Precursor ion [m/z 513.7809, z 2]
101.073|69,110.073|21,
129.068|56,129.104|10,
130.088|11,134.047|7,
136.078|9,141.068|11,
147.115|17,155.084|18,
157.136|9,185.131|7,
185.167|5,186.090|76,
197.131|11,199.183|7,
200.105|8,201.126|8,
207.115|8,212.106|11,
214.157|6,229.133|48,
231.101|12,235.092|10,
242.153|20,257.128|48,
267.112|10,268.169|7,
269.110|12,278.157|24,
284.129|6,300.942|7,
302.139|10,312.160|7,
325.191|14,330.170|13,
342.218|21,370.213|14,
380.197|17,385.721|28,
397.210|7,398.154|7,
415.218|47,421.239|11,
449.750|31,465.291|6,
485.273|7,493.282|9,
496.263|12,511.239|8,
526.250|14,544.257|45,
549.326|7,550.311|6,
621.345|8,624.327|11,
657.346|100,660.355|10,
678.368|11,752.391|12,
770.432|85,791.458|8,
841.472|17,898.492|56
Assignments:
a2 101.07
imm(H) 110.07
b2 129.07
y1-H2O 129.10
y1-NH3 130.09
y1 147.12
internal AL-CO 157.14
internal AL 185.13
b3 186.09
internal AGA 200.11
a4 229.13
internal GAL 242.15
b4 257.13
internal EH 267.11
internal HM 269.11
y2 278.16
a5 342.22
b5 370.21
internal LEH 380.20
y6(2+) 385.72
y3-H2O 397.21
internal EHM 398.15
y3 415.22
y7(2+) 421.24
y8(2+) 449.75
b6-H2O 465.29
y9(2+) 485.27
internal LLEH 493.28
internal LEHM 511.24
y4-H2O 526.25
y4 544.26
y5 657.35
y6 770.43
y7 841.47
y8 898.49
Best candidate: GAGALLEHMK - near certain, 99%
PTMs: none
Molecular formula: C44H75N13O13S
Calculated mass: 1025.5328 Da
Mass error: +14.1 ppm
Explained intensity: 78%
Cleavages seen: 9 of 9
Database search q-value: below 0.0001
Protein match: Cell shape-determining protein MreB (mreB, A0AB35G1H5)
Protein positions: 315-324
Order not fixed by the main ion series: none

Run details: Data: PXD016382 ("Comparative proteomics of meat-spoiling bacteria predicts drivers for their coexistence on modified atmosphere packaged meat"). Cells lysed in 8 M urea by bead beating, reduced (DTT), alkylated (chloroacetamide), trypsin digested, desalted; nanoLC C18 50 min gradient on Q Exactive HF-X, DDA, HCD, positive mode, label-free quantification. Experimental condition: material: bacterial cells; medium: meat simulation medium; time: exponential growth phase. Proteins were digested with trypsin. Instrument: Q Exactive HF-X (fragmentation by HCD).